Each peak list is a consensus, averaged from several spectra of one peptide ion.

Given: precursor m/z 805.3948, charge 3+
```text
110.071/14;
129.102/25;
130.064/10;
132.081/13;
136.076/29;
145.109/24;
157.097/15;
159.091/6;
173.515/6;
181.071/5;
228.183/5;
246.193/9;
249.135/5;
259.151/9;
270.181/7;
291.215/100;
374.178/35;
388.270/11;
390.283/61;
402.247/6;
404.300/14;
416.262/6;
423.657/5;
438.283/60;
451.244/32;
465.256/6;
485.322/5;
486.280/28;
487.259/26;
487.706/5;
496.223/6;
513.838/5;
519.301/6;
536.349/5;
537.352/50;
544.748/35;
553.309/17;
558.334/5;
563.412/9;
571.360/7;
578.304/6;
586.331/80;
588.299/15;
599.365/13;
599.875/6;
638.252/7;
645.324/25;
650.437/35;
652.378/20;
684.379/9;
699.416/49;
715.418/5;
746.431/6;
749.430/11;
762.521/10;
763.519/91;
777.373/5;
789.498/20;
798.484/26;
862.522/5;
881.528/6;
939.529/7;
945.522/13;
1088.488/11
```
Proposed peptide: (+144.10)-NDIVLVM(+15.99)FYAPWC(+57.02)GHC(+57.02)K(+144.10)
Chance of being right: 0.99
Could also be: none in contention
Explained intensity: 46%
Cleavages seen: 13 of 16
Residues the ladder does not order: F8-A10, W12-C13
Peak identities:
ion	m/z
Imm-H	110.071
Imm-Y	136.076
whole tag	145.109
Imm-W	159.091
b1	259.151
y1	291.215
b2	374.178
y2	451.244
b3	487.259
y6-NH3++	487.706
y6++	496.223
y7++	544.748
a4	558.334
b4	586.331
y3	588.299
int PWC(+57.02)GH	638.252
y4	645.324
b5	699.416
b6	798.484
b7-CH4SO	881.528
b7	945.522
y7	1088.488

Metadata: Sample origin: Plasmodium falciparum. Ion dissociation was performed by HCD.